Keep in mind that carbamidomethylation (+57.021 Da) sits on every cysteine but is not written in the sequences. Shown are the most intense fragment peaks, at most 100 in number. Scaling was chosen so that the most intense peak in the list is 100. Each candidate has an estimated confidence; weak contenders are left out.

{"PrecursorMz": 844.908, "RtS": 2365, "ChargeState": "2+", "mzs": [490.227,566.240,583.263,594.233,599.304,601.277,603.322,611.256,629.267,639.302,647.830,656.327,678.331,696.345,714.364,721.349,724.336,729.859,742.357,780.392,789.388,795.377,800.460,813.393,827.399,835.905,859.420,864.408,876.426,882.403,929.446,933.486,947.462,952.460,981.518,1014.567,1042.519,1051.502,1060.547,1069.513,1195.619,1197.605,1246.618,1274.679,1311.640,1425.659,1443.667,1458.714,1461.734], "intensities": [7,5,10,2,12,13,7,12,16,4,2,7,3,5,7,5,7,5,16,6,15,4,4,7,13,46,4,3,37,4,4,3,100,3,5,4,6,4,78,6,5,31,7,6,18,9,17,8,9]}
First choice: ETFNHLASWLEDAR
Match probability: 0.99
Mods: none
Elemental formula: C75H109N21O24
Monoisotopic mass: 1687.7954 Da
Intensity explained: 83%
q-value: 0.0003
Residues the ladder does not order: E11-D12, A13-R14
Peak annotations: 490.227 -> y4, 599.304 -> y10^2, 601.277 -> a5, 603.322 -> y5, 611.256 -> b5-18, 629.267 -> b5, 656.327 -> y11^2, 714.364 -> a6, 721.349 -> y12-17^2, 724.336 -> b6-18, 729.859 -> y12^2, 742.357 -> b6, 780.392 -> y13^2, 789.388 -> y6, 795.377 -> b7-18, 813.393 -> b7, 835.905 -> p-18^2, 876.426 -> y7, 882.403 -> b8-18, 929.446 -> y8-18, 947.462 -> y8, 1042.519 -> y9-18, 1060.547 -> y9, 1197.605 -> y10, 1311.640 -> y11, 1425.659 -> b12-18, 1443.667 -> b12, 1458.714 -> y12

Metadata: Taxonomy: Arabidopsis thaliana. Sample conditions: strain: Col-0; time: 2.5 weeks growth; medium: soil, 16 hour photoperiod. Peptides were produced with trypsin as the protease. The spectra were recorded on Q Exactive.